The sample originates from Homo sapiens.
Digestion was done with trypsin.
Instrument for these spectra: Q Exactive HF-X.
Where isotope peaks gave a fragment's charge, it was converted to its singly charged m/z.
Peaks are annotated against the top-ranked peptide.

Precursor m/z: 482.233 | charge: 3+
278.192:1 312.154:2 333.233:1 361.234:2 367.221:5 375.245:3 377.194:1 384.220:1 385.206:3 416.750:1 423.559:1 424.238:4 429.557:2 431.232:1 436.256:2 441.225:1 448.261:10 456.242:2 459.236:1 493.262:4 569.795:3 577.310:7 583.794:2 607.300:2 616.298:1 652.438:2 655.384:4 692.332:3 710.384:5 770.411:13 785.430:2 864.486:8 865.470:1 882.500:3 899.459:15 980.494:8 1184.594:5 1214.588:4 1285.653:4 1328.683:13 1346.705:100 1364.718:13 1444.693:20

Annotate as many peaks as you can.
367.221 is y2 +WR[+6.0201], 333.233 is b3 +R[+6.0201]GL, 448.261 is b4 +D, 577.310 is b5 +E, 692.332 is b6 +D, 456.242 is b8^2 +R[+6.0201]G, 493.262 is y4-98, 655.384 is y5-98, 770.411 is y6-98, 899.459 is y7-98, 1184.594 is y10-98, 431.232 is b4-17, 980.494 is b9-98, 583.794 is b10-98^2, 1444.693 is parent

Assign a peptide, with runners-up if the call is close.
R[+6.0201]GLDEDR[+6.0201]GS[+79.9663]WR[+6.0201] [firm]

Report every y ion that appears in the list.
y2.

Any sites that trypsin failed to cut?
None were missed.

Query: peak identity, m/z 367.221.
The annotation at m/z 367.221 is y2, which stands for the last 2 residues (WR), charge 1+.

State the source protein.
Eukaryotic translation initiation factor 3 subunit A (EIF3A, Q14152), residues 1020 to 1030.